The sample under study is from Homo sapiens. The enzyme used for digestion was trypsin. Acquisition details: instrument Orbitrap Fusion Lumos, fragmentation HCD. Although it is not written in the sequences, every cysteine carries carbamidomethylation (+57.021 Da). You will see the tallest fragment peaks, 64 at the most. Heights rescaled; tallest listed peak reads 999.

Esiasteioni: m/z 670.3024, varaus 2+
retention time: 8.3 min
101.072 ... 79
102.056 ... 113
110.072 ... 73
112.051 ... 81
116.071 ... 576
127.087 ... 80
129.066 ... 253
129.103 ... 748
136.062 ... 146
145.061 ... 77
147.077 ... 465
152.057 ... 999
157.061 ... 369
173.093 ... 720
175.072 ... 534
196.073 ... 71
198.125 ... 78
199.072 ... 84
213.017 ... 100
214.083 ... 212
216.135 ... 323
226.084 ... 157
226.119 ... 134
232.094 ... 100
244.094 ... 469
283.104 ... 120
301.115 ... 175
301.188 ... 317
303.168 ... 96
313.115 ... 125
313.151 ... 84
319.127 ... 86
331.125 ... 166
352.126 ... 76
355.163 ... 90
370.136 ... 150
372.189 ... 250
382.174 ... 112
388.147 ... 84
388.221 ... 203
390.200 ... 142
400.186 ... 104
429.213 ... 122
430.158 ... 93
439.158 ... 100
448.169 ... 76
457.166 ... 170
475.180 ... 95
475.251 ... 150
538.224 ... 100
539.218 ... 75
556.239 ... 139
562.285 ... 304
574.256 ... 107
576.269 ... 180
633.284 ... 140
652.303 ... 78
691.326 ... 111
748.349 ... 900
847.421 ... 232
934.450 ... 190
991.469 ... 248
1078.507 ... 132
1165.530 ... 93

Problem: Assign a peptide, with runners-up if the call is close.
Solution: SSSSGSVGESSSKGP, probability 99%

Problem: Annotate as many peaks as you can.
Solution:
mz,ion
116.07,y1 +P
173.09,y2 +G
301.19,y3 +K
388.22,y4 +S
475.25,y5 +S
562.29,y6 +S
691.33,y7 +E
748.35,y8 +G
847.42,y9 +V
934.45,y10 +S
991.47,y11 +G
1078.51,y12 +S
1165.53,y13 +S
175.07,b2 +SS
157.06,b2-H2O
244.09,b3-H2O
331.13,b4-H2O
388.15,b5-H2O
475.18,b6-H2O
574.26,b7-H2O
147.08,a2
145.06,int. SG
198.13,int. SK-H2O
214.08,int. SSG-H2O
216.14,int. SK
232.09,int. SSG
303.17,int. SSK
319.13,int. SSSG
390.20,int. SSSK
102.06,immonium E

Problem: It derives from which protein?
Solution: Keratin, type I cytoskeletal 10 (KRT10, P13645), residues 568 to 582.